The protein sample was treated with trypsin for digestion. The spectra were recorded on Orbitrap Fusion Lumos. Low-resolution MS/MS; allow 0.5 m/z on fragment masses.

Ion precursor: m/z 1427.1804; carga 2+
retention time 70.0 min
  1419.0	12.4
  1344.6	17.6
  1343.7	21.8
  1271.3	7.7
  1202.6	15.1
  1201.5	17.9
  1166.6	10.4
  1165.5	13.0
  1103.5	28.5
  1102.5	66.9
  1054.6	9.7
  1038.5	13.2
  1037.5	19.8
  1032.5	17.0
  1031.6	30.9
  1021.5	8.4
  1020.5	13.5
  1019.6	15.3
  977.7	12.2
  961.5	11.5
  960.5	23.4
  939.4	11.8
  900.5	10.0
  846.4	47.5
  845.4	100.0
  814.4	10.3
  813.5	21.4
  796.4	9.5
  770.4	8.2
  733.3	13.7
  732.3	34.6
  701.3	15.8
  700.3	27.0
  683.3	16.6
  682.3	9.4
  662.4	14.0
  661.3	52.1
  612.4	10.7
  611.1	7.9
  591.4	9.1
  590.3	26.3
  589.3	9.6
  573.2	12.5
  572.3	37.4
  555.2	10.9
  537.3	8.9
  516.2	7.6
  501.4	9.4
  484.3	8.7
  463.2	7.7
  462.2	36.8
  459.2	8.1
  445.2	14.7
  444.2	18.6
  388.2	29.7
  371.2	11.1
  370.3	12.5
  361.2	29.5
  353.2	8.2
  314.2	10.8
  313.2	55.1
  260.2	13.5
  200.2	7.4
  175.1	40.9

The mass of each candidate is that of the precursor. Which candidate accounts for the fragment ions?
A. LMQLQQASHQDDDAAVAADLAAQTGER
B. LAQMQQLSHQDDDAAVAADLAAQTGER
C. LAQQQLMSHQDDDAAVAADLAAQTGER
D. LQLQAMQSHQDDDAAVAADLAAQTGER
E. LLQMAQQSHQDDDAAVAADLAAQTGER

Answer: B (LAQMQQLSHQDDDAAVAADLAAQTGER).

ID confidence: almost certain, 99%
Annotated peaks: 175.1 is y1 | 313.2 is b3 | 361.2 is y3 | 444.2 is b4 | 462.2 is y4 | 463.2 is y4 13C | 555.2 is b5-NH3 | 572.3 is b5 | 590.3 is y5 | 591.4 is y5 13C | 661.3 is y6 | 662.4 is y6 13C | 682.3 is b6-H2O | 683.3 is b6-NH3 | 700.3 is b6 | 701.3 is b6 13C | 732.3 is y7 | 733.3 is y7 13C | 796.4 is b7-NH3 | 813.5 is b7 | 814.4 is b7 13C | 845.4 is y8 | 846.4 is y8 13C | 900.5 is b8 | 960.5 is y9 | 961.5 is y9 13C | 977.7 is y19 2+ | 1019.6 is b9-H2O | 1031.6 is y10 | 1032.5 is y10 13C | 1037.5 is b9 | 1038.5 is b9 13C | 1102.5 is y11 | 1103.5 is y11 13C | 1165.5 is b10 | 1166.6 is b10 13C | 1201.5 is y12 | 1202.6 is y12 13C | 1271.3 is y24 2+ | 1343.7 is y14 | 1344.6 is y14 13C